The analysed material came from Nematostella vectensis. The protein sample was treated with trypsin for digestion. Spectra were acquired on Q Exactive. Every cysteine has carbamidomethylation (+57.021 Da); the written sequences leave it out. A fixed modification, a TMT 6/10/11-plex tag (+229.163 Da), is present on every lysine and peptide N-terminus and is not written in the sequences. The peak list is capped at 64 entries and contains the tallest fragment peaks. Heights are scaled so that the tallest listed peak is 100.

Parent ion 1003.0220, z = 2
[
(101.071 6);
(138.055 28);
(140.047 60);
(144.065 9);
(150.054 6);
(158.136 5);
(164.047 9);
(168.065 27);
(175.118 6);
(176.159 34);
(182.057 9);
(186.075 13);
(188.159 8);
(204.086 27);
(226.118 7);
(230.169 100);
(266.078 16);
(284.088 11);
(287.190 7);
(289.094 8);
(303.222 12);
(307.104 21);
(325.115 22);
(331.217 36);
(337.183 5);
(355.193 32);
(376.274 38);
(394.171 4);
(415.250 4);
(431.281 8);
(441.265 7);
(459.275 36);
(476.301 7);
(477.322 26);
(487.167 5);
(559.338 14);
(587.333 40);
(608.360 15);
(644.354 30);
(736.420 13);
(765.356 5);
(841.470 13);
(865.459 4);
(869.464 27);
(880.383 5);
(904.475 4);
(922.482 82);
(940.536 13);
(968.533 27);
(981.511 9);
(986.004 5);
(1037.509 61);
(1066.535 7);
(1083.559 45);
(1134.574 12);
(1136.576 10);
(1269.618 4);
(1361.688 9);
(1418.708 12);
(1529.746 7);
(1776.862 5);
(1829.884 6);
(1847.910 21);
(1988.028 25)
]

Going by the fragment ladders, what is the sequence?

Precursor at m/z 1003.0220 and 2+, hence neutral mass 2004.029 Da.

Stepping through the y ions from the C-terminus, beginning from water plus a proton (19.018):
y1 376.274: +357.256 = K(+229.16)
y2 477.322: +101.048 = T
y3 608.360: +131.038 = M
y4 736.420: +128.060 = Q
y5 865.459: +129.039 = E
y6 922.482: +57.023 = G
y7 1037.509: +115.027 = D
y8 1136.576: +99.067 = V
y10 1361.688: +225.112 = a gap (could be P + Q, in either order)
y11 1418.708: +57.020 = G
Intact peptide (MH+) less the final y ion: 586.33 = a gap (residues unknown)

b ladder from the N-terminus, baseline proton = 1.007:
b1 331.217: +330.210 = T with the terminal +229.16
b2 459.275: +128.058 = Q
b3 587.333: +128.058 = Q
b4 644.354: +57.021 = G
b6 869.464: +225.110 = a gap (could be P + Q, in either order)
b7 968.533: +99.069 = V
b8 1083.559: +115.026 = D
b10 1269.618: +186.059 = a gap (could be A + D, or E + G, in either order)

From these steps alone: TQQG<225.110>VDGEQMTK.

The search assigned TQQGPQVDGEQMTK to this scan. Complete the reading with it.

PQ accounts for the 225.110 gap (calc. 225.111).
The peptide's calculated mass is 2004.035 Da.

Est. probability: 0.99
Labelled peaks: Q immonium at 101.071; int. PQ at 226.118; cleaved tag at 230.169; a1 at 303.222; b1 at 331.217; y1 at 376.274; a2 at 431.281; b2-H2O at 441.265; b2 at 459.275; y2 at 477.322; a3 at 559.338; b3 at 587.333; y3 at 608.360; b4 at 644.354; y4 at 736.420; a6 at 841.470; y5 at 865.459; b6 at 869.464; y6-H2O at 904.475; y6 at 922.482; a7 at 940.536; b7 at 968.533; y7 at 1037.509; b8-NH3 at 1066.535; b8 at 1083.559; y8 at 1136.576; b10 at 1269.618; y10 at 1361.688; y11 at 1418.708; y12-NH3 at 1529.746